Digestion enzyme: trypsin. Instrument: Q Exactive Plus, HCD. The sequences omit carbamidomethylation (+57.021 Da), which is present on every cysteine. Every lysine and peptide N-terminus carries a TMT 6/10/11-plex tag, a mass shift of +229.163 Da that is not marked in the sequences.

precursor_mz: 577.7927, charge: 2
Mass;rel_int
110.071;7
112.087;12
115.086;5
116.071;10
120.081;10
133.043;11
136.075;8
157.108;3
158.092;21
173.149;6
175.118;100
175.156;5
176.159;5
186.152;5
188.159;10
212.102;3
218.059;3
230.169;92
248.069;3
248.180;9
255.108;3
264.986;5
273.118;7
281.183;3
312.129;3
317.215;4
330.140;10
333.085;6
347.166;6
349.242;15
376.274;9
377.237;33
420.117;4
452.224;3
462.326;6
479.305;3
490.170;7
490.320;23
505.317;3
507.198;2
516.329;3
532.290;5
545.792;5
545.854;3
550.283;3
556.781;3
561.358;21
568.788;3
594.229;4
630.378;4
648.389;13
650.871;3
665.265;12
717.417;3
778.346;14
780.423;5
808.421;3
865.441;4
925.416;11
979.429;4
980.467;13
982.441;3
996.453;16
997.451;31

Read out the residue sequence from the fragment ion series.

Precursor m/z 577.7927 at 2+ works out to 1153.571 Da neutral mass.

Reading the y ions from the C-terminus, with water plus a proton (19.018) as the start:
y1 175.118: +156.100 = R
y3 347.166: +172.048 = a gap, perhaps D + G
y4 507.198: +160.032 = C(+57.02)
y5 594.229: +87.031 = S
y6 665.265: +71.036 = A
y7 778.346: +113.081 = L/I
From: last y ion; to: whole peptide (MH+); difference: 376.23 = F with the terminal +229.16

Stepping through the b ions from the N-terminus, beginning from a proton (1.007):
b1 377.237: +376.230 = F with the terminal +229.16
b2 490.320: +113.083 = L/I
b3 561.358: +71.038 = A
b4 648.389: +87.031 = S
b5 808.421: +160.032 = C(+57.02)
b6 865.441: +57.020 = G
b7 980.467: +115.026 = D
From the end of the b ladder to the whole peptide (MH+, less water): 156.10 = R

Record: peptide FLASCGDR, matched; mass 1153.575 Da, calculated. Note that the steps do not separate L from I.

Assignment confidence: confident
Matched peaks:
- y1, 175.118
- y3, 347.166
- y4, 507.198
- y5, 594.229
- y6, 665.265
- y7, 778.346
- b1, 377.237
- b2, 490.320
- b3, 561.358
- b4, 648.389
- b5, 808.421
- b6, 865.441
- b7, 980.467
- y1-H2O, 157.108
- y1-NH3, 158.092
- y2-NH3, 273.118
- y3-NH3, 330.140
- y4-NH3, 490.170
- b4-H2O, 630.378
- a1, 349.242
- a2, 462.326
- a5, 780.423
- prec-H2O^2, 568.788
- internal CG, 218.059
- internal SC, 248.069
- internal CGD, 333.085
- internal SCGD, 420.117
- R-NH3 immonium, 112.087
- F immonium, 120.081
- C(cam) immonium, 133.043
- whole tag, 230.169